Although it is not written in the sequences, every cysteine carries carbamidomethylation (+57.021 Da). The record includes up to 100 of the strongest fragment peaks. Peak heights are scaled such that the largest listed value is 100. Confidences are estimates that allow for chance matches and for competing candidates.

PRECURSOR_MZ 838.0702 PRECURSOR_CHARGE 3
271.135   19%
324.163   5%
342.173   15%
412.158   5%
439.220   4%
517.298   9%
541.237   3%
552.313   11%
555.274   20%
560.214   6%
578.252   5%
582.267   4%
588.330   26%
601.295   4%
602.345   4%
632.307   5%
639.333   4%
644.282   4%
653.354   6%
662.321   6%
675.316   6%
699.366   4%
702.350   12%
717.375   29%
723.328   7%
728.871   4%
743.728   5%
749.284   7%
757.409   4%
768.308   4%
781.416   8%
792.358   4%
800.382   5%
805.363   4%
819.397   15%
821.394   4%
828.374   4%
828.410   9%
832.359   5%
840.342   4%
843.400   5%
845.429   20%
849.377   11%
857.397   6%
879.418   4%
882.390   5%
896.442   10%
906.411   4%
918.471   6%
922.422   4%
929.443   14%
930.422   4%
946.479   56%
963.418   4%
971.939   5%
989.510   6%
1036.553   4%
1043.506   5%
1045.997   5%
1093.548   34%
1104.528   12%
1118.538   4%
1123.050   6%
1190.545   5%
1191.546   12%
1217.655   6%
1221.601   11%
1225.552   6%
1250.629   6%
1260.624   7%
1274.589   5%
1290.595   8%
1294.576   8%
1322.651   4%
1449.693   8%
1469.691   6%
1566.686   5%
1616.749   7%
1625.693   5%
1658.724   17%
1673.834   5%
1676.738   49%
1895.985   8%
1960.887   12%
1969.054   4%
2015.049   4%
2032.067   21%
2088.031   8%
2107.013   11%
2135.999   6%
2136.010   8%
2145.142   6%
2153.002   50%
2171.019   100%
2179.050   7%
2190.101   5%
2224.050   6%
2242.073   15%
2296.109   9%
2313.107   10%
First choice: AQAAPLTQDFM[Oxidation]TQFTQEAEQLK (99%)
Modified residues: oxidation on M11; Elemental formula: C109H170N28O38S; Calculated mass: 2511.1952 Da; Mass error: -2.5 ppm; Share of listed intensity explained: 55%; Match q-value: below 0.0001; Source protein: Apolipoprotein A-IV (LOC116047179, A0A8C9X325); Protein positions: 80-101; Neutral mass: 2511.189 Da; Stretches of unproven order: A1-Q2, E19-K22
Interpreted peaks:
271.14 b3
324.16 b4-H2O
342.17 b4
439.22 b5
517.30 y4
552.31 b6
555.27 internal PLTQD
588.33 y5
653.35 b7
699.37 y6-H2O
717.38 y6
781.42 b8
828.41 y7-NH3
845.43 y7
857.40 y14-H2O^2
879.42 b9-NH3
896.44 b9
929.44 y8-NH3
930.42 y15^2
946.48 y8
971.94 y16-H2O^2
1043.51 b10
1093.55 y9
1190.55 b11
1221.60 y10
1322.65 y11
1469.69 y12
1616.75 y13
1960.89 y16
2107.01 y18-CH4SO
2153.00 y18-H2O
2171.02 y18
2224.05 y19-H2O
2242.07 y19
2313.11 y20
Probably co-isolated: EVTSGVDAVFFYTNK, charge 2, m/z 838.91; its peaks: y6 819.40, y7 918.47, y9 1104.53, y11 1260.62

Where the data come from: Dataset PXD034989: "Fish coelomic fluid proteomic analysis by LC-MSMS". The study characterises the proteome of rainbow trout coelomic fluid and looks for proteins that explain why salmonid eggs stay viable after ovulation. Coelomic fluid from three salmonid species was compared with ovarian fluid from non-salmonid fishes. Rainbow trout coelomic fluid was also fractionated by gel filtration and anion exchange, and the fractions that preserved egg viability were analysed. The digestion used trypsin. Acquisition instrument: timsTOF Pro.